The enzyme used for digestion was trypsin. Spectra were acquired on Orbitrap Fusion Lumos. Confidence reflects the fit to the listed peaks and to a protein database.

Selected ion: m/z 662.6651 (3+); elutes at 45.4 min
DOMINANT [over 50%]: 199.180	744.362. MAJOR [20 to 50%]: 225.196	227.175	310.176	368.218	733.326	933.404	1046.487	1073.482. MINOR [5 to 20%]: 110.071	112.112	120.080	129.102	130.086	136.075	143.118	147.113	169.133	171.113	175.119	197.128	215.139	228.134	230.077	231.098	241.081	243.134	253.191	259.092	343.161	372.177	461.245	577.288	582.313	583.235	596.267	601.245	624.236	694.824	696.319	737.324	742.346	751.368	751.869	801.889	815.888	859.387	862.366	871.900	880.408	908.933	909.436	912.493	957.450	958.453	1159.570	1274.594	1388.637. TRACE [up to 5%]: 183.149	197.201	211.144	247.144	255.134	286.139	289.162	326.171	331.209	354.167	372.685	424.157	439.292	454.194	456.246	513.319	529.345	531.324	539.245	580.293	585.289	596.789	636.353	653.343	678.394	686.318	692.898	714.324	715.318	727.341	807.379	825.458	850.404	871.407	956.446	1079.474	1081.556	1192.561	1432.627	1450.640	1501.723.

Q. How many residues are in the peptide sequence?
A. 17 amino acid residues.

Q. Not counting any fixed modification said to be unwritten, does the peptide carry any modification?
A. No, there is none to report.

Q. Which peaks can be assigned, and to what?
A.
147.113,y1 +K
310.176,y2 +Y
539.245,y4 +ND
596.267,y5 +G
733.326,y6 +H
862.366,y7 +E
933.404,y8 +A
1046.487,y9 +L
1159.570,y10 +L
580.293,y10 2+
1274.594,y11 +D
1388.637,y12 +N
694.824,y12 2+
1501.723,y13 +L
751.368,y13 2+
815.888,y14 2+ +E
880.408,y15 2+ +E
227.175,b2 +LI
129.102,y1-H2O
130.086,y1-NH3
715.318,y6-H2O
686.318,y12-NH3 2+
807.379,y14-NH3 2+
871.407,y15-H2O 2+
871.900,y15-NH3 2+
199.180,a2
343.161,internal LND
354.167,internal IEE-H2O
372.177,internal IEE
424.157,internal HGND
456.246,internal LNDL
110.071,Imm-H
136.075,Imm-Y
751.869,y13 2+ isotope

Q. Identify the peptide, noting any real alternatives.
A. LIEELNDLLAEHGNDYK
Confidence: 99%

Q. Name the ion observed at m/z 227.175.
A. m/z 227.175, ion b2, the first 2 residues (LI), charge 1+.

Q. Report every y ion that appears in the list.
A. y1, y2, y4, y5, y6, y7, y8, y9, y10, y11, y12, y13, y14 and y15.